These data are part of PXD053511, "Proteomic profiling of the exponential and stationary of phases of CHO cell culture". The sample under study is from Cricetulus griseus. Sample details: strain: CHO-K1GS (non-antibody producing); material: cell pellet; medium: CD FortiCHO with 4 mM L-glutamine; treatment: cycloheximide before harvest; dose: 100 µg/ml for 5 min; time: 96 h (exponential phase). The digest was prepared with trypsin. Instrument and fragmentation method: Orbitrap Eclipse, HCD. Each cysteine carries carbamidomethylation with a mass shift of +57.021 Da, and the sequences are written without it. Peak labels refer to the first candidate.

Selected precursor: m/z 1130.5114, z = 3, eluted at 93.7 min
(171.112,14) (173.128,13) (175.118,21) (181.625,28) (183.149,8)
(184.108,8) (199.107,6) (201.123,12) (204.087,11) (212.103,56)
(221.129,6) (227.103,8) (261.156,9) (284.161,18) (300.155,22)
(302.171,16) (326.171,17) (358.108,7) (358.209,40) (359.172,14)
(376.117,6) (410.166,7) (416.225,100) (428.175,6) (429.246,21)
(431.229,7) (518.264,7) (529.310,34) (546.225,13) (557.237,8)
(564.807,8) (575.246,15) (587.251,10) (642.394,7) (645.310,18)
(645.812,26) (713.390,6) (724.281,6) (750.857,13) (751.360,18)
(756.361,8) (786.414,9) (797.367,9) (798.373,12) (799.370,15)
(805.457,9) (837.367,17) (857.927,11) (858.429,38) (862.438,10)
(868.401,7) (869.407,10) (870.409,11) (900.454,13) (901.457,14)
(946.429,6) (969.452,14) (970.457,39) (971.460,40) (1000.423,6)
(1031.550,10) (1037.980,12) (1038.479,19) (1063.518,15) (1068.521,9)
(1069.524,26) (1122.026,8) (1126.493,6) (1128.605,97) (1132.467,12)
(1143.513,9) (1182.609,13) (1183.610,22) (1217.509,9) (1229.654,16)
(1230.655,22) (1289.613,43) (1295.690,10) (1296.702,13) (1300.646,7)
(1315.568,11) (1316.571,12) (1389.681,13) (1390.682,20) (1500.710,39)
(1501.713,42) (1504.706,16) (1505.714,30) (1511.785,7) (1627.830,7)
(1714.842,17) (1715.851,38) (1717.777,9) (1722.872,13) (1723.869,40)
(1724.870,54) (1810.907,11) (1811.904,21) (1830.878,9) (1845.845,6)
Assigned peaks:
b2	171.112
y2	261.156
b3	300.155
y3	358.209
y4	429.246
y11^2	645.310
y11^2 13C	645.812
y13^2	750.857
y13^2 13C	751.360
y7	786.414
b7	837.367
y8	900.454
y8 13C	901.457
b8	1000.423
y18^2	1037.980
y18^2 13C	1038.479
y9	1063.518
y20-17^2	1143.513
y11	1289.613
b11	1315.568
b11 13C	1316.571
y13	1500.710
y13 13C	1501.713
y16-18	1845.845
Leading candidate: IGEFCMVYSEVPNFSEPNPEYNTQQAPNK, probability 90%
Modified residues: only the fixed ones | Elemental formula: C149H217N37O50S2 | Precursor mass error: +3.2 ppm | Bond coverage: 13 of 28 | Neutral mass: 3388.512 Da
Probable co-eluting peptide: GLEMDPIDCTPPEYILPGSR, 2+, precursor 1130.54. Ions: y1 175.118, y4 416.225, y5 529.310, b5 546.225, y6 642.394, b7 756.361, y7 805.457, y9 1031.550, y10 1128.605, b10 1132.467, y11 1229.654, y12 1389.681, y13 1504.706, y15 1714.842